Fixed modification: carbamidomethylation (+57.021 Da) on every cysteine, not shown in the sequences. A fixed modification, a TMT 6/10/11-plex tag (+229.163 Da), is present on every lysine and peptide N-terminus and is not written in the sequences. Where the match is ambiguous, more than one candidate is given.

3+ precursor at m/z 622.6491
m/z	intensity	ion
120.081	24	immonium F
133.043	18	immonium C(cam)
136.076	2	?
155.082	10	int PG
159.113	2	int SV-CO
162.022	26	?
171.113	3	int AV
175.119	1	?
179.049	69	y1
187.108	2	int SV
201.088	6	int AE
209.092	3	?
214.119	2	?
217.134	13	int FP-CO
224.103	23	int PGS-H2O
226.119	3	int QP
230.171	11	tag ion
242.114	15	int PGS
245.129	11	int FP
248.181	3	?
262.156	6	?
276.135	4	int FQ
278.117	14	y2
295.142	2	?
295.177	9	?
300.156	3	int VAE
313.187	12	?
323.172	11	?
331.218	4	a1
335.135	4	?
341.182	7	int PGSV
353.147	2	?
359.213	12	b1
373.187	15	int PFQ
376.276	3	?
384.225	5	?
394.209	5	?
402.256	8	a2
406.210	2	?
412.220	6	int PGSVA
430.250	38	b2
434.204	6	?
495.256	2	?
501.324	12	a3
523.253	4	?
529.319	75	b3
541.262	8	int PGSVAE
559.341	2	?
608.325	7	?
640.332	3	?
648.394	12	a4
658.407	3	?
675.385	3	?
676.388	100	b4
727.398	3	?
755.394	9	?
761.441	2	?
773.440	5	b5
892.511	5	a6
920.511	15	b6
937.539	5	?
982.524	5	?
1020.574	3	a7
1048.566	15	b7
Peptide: EAVFPFQPGSVAEVC
P(correct): 99%
PTMs: only the fixed ones | Matched intensity: 79% | Bond coverage: 9 of 14 | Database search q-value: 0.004 | Taxon: Homo sapiens | Termini: one end was not made by the enzyme | Order not fixed by the main ion series: P8-E13

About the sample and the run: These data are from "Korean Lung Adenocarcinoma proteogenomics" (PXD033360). Biological source: Homo sapiens. Recorded for this sample: material: lung tissue; clinical group: never-smoker lung adenocarcinoma without EGFR or ALK alteration; extract: tryptic peptides, high-pH reversed-phase fraction, global proteome; fraction: 10. Enzyme: trypsin. Spectra from Q Exactive, fragmentation method HCD.